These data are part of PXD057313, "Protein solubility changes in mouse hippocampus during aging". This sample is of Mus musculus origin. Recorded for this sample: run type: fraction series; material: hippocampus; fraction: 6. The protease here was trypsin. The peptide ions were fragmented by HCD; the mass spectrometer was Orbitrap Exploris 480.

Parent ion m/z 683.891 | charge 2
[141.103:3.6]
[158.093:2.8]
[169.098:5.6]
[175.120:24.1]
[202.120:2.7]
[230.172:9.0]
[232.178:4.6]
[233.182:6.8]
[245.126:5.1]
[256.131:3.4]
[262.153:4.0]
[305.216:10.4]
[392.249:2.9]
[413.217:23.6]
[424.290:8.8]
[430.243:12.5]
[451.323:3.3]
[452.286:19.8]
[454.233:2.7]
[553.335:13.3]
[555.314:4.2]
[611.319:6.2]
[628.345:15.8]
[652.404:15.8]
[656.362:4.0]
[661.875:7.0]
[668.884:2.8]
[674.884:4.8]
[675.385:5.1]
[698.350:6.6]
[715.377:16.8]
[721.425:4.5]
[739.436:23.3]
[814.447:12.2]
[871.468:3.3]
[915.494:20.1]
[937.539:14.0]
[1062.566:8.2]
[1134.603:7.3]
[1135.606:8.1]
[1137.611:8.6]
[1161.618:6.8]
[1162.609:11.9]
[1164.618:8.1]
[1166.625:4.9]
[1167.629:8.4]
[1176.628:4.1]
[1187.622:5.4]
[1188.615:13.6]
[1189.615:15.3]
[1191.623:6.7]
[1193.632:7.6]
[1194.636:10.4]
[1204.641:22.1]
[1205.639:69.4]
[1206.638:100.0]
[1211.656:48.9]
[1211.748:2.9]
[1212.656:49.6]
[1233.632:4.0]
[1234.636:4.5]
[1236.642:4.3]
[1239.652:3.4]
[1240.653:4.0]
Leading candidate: (tmtpro)-FTVSPTPASR
Confidence in the match: 99%
Not ruled out: none
Modified residues: a TMTpro tag on the N-terminus
Intensity explained: 35%
Cleavages seen: 7 of 9
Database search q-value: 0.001
Organism: Mus musculus
Neutral mass: 1365.767 Da
Fragment ions: y1 at 175.120 | y2 at 262.153 | y4 at 430.243 | y6 at 628.345 | y7 at 715.377 | y8 at 814.447 | y9 at 915.494 | b1 at 452.286 | b2 at 553.335 | b3 at 652.404 | b4 at 739.436 | b6 at 937.539 | y1-NH3 at 158.093 | y2-NH3 at 245.126 | y4-NH3 at 413.217 | y6-NH3 at 611.319 | y7-NH3 at 698.350 | b4-H2O at 721.425 | a1 at 424.290 | precursor-H2O 2+ at 674.884 | int(PAS) at 256.131 | int(PTPAS) at 454.233 | cleaved tag at 305.216 | precursor-H2O 2+ M+1 at 675.385